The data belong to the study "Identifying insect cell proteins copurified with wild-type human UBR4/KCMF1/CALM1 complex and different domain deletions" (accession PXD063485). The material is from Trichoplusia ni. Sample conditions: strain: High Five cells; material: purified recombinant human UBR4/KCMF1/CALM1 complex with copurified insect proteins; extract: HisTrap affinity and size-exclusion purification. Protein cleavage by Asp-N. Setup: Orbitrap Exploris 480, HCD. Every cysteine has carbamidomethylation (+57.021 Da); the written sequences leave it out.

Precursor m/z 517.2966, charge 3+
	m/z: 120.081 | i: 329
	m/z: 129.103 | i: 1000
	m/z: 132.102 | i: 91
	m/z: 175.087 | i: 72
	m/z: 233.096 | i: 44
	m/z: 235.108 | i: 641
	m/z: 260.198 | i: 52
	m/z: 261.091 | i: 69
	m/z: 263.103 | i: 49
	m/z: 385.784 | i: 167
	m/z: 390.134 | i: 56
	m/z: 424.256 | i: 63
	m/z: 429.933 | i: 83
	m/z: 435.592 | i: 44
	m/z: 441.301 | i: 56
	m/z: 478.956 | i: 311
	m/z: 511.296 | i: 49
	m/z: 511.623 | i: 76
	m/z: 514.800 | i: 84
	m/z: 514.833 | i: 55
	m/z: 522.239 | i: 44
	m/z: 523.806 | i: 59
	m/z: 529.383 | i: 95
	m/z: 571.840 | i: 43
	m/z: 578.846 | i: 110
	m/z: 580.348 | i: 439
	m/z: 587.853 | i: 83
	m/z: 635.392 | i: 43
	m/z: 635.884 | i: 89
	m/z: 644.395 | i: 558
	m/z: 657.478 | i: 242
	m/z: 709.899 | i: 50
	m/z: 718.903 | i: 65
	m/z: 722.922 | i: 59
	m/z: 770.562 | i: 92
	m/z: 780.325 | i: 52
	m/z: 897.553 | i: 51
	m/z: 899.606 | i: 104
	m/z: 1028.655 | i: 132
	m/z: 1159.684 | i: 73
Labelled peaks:
| m/z | ion |
|---|---|
| 120.081 | Imm-F |
| 132.102 | y1 |
| 233.096 | internal ME-28 |
| 235.108 | a2 |
| 260.198 | y2 |
| 261.091 | internal ME |
| 263.103 | b2 |
| 385.784 | y6^2+ |
| 390.134 | internal MEE |
| 429.933 | y10^3+ |
| 441.301 | y7-18^2+ |
| 478.956 | y11^3+ |
| 511.296 | precursor-18^3+ |
| 511.623 | precursor-17^3+ |
| 514.833 | y8^2+ |
| 522.239 | b4 |
| 529.383 | y4 |
| 571.840 | y9-17^2+ |
| 580.348 | y9^2+ |
| 635.392 | y10-18^2+ |
| 635.884 | y10-17^2+ |
| 644.395 | y10^2+ |
| 657.478 | y5 |
| 709.899 | b11^2+ |
| 770.562 | y6 |
| 780.325 | b6 |
| 899.606 | y7 |
| 1028.655 | y8 |
| 1159.684 | y9 |
First choice: DFKMEEIKRLKL
ID confidence: 0.99
Next best: none in contention
Calculated monoisotopic mass: 1548.8698 Da; Precursor error: -1.2 ppm; Matched intensity: 71%; Bond coverage: 10 of 11; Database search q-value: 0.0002; Protein: Conserved oligomeric Golgi complex subunit 4-like (LOC113501476, A0A7E5WCI8); Organism: Trichoplusia ni; Residues the ladder does not order: R9-L10